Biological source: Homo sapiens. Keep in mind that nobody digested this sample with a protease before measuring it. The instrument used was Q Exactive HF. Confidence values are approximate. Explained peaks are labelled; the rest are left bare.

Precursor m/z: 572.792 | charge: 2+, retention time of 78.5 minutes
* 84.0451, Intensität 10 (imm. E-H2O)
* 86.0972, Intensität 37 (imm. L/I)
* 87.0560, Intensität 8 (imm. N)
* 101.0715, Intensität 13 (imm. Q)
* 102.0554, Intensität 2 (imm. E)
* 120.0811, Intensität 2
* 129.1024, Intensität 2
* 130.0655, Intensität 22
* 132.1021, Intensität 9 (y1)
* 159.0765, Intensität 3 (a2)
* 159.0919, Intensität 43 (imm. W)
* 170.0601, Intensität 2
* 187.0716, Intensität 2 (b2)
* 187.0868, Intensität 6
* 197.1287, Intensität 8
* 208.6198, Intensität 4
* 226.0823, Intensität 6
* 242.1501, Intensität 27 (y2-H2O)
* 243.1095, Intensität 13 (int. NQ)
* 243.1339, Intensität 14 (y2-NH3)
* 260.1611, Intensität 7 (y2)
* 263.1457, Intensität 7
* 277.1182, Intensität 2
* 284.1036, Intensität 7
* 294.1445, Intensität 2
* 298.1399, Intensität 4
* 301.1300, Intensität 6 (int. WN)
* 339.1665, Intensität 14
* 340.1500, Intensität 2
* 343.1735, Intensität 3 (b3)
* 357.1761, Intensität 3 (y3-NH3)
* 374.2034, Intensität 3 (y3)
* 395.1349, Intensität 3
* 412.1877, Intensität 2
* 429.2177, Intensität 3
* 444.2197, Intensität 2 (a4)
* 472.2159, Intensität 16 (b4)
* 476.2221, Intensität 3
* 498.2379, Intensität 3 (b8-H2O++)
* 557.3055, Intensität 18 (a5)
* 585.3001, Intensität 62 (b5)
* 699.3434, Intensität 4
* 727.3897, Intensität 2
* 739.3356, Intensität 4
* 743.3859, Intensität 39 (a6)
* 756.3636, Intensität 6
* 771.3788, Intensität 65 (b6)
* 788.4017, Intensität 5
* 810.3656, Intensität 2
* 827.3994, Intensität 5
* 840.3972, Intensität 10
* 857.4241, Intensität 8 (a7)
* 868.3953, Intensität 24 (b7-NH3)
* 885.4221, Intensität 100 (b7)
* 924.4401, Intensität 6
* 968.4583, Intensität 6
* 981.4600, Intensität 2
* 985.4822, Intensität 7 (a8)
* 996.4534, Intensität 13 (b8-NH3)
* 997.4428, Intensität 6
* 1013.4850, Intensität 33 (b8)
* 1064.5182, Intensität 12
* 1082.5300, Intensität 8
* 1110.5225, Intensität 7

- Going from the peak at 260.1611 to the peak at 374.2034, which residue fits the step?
  Gap of 114.0423 observed, consistent with residue mass 114.0429 for asparagine (N).

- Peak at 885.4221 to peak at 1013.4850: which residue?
  The residue mass of glutamine (Q) is 128.0586, which matches the gap of 128.0629.

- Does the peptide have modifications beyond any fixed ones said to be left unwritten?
  Nope.

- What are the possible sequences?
  GEREIWNQI, 0.99

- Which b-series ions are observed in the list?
  b2, b3, b4, b5, b6, b7 and b8.

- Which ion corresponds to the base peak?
  Peak at m/z 885.4221, assigned b7: the first 7 residues (GEREIWN), charge 1+.

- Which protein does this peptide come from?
  CYFIP-related Rac1 interactor A (CYRIA, Q9H0Q0), residues 30 to 38.

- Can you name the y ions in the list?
  y1, y2 and y3.